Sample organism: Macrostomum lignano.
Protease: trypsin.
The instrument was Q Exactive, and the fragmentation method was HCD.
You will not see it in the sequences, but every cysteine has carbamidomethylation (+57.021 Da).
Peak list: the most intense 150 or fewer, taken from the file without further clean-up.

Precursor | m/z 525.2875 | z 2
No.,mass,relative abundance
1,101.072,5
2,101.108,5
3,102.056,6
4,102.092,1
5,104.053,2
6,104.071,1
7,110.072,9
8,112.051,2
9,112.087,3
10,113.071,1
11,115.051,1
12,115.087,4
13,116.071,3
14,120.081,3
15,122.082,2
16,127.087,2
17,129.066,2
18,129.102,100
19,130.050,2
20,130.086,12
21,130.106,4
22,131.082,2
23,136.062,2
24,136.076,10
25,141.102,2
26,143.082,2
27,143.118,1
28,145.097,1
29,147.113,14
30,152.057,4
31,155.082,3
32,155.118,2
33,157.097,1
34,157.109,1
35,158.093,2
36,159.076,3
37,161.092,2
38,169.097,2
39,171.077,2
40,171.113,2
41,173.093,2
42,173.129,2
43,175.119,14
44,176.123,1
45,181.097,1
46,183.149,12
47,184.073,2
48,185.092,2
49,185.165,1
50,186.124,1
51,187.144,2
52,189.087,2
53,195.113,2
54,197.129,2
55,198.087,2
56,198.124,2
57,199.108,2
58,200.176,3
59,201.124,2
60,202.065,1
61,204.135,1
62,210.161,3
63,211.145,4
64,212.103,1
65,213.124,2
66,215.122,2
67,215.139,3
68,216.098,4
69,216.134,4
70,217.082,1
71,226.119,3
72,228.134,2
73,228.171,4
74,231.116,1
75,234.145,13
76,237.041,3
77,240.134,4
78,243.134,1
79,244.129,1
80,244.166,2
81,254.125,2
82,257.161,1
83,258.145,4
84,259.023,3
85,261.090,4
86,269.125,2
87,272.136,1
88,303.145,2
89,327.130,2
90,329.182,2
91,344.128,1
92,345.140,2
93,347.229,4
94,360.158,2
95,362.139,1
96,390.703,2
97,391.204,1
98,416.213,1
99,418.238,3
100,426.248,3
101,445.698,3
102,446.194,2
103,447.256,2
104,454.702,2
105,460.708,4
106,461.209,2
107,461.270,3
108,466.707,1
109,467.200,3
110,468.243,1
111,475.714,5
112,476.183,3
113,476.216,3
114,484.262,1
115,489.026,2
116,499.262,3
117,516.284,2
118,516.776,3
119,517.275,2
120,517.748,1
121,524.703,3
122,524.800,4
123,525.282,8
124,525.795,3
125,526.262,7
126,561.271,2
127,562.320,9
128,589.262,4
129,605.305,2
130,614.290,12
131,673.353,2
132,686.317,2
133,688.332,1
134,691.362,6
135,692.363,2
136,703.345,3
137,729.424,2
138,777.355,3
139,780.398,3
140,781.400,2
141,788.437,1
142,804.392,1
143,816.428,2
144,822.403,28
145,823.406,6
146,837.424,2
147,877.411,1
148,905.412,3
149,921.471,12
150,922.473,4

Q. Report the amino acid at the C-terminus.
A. Lysine, K.

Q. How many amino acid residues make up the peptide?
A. The peptide has 9 residues.

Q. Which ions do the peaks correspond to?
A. 147.113 (y1); 234.145 (y2); 347.229 (y3); 461.270 (y4); 562.320 (y5); 691.362 (y6); 822.403 (y7); 921.471 (y8); 228.171 (b2); 703.345 (b6); 816.428 (b7); 129.102 (y1-H2O); 130.086 (y1-NH3); 216.134 (y2-H2O); 673.353 (y6-H2O); 804.392 (y7-H2O); 210.161 (b2-H2O); 211.145 (b2-NH3); 686.317 (b6-NH3); 101.108 (a1); 200.176 (a2); 788.437 (a7); 516.284 (precursor-H2O^2+); 516.776 (precursor-NH3^2+); 327.130 (int ETN-H2O); 329.182 (int TNL); 344.128 (int MET-H2O); 345.140 (int ETN); 360.158 (int VME); 362.139 (int MET); 416.213 (int TNLS); 461.209 (int VMET); 476.183 (int METN); 102.056 (immonium E); 104.053 (immonium M); 130.106 (y1-H2O 13C); 517.275 (precursor-NH3^2+ 13C); 692.363 (y6 13C); 823.406 (y7 13C); 922.473 (y8 13C)

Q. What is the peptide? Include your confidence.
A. KVMETNLSK - 99%

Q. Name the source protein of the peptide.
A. Tropomyosin (A0A1I8H8N3), residues 177 to 185 (not unique: other genes encoding it, 2).

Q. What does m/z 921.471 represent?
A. The identity of the m/z 921.471 peak is y8: the last 8 residues (VMETNLSK), charge 1+.

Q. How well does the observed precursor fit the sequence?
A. m/z (calc) = 525.2866; error = +1.7 ppm.